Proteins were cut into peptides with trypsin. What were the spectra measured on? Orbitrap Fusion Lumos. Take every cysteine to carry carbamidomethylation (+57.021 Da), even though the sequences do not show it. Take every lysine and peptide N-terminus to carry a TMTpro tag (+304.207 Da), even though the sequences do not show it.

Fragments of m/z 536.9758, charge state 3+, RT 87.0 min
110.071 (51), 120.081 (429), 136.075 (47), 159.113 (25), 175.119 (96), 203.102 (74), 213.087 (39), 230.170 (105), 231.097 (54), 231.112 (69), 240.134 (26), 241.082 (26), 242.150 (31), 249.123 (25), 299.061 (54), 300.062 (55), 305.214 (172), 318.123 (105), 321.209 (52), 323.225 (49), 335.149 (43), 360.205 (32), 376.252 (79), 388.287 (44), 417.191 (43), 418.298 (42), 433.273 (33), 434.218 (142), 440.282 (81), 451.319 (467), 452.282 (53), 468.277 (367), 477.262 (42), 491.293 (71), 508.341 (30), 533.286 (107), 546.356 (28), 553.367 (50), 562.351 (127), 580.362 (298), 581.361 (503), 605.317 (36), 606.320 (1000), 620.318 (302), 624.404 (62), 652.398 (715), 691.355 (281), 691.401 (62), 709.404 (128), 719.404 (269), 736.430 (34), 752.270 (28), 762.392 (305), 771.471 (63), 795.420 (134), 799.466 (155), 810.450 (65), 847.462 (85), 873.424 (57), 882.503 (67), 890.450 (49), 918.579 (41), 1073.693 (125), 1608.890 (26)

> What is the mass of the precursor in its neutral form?
Evaluating 3 × (m/z − 1.00728) gives 1607.906 Da.

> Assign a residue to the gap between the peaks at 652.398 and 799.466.
The residue mass of phenylalanine (F) is 147.068, which matches the gap of 147.068.

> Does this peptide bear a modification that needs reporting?
Negative.

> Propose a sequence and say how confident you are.
- YLAFTEEK: high

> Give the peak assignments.
imm(F) at 120.081, imm(Y) at 136.075, internal-TE-CO at 203.102, internal-TE-H2O at 213.087, internal-TE at 231.097, internal-FT-H2O at 231.112, internal-FT at 249.123, whole tag at 305.214, a1 at 440.282, y1 at 451.319, b1 at 468.277, a2 at 553.367, y2-H2O at 562.351, y2 at 580.362, b2 at 581.361, a3 at 624.404, b3 at 652.398, y3-H2O at 691.401, y3 at 709.404, a4 at 771.471, b4 at 799.466, y4 at 810.450, b5-H2O at 882.503